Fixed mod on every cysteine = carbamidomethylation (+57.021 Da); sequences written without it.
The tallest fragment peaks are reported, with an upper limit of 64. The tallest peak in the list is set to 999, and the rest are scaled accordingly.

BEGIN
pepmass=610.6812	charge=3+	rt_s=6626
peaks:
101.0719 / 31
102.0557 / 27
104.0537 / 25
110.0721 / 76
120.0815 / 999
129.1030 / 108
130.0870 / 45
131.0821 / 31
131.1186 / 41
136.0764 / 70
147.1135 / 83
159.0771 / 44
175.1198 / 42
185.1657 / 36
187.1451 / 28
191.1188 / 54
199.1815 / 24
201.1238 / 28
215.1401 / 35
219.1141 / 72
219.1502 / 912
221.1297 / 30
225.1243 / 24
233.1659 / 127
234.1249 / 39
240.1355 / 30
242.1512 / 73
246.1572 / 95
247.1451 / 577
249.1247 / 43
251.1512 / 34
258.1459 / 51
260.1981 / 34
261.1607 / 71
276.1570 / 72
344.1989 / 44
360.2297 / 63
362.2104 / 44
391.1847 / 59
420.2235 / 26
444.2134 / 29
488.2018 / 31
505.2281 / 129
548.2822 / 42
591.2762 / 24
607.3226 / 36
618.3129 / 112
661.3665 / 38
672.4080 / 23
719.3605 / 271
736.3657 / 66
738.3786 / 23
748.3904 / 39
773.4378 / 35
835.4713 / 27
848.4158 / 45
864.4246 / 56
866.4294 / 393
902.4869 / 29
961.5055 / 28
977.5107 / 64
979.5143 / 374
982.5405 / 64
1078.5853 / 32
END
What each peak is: y1 (147.1135), y2 (260.1981), y6 (748.3904), b2 (159.0771), y1-H2O (129.1030), y1-NH3 (130.0870), a2 (131.0821), internal TFI-H2O (344.1989), internal TFI (362.2104), internal DFEL (505.2281), imm E (102.0557), imm H (110.0721), imm F (120.0815)
ID: TGTFILHLAKPDFELK
Confidence: strong
Other contenders: none
Modifications: none; Elemental formula: C87H136N20O23; Theoretical neutral mass: 1829.0087 Da; Explained intensity: 27%; Bond coverage: 4 of 15; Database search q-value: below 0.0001; Protein match: Vid27p (VID27, A0A1D8PP94); Protein positions: 240-255

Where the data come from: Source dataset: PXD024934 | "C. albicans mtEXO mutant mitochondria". Material from Candida albicans was analysed. Isolated mitochondria; filter-aided sample preparation with trypsin digestion on 30 kDa spin filters; LC-MS/MS on an LTQ Orbitrap Elite. Sample conditions: material: isolated mitochondria; extract: FASP trypsin digest. Digestion of the proteins employed trypsin. How were the spectra acquired? On LTQ Orbitrap Elite, using HCD.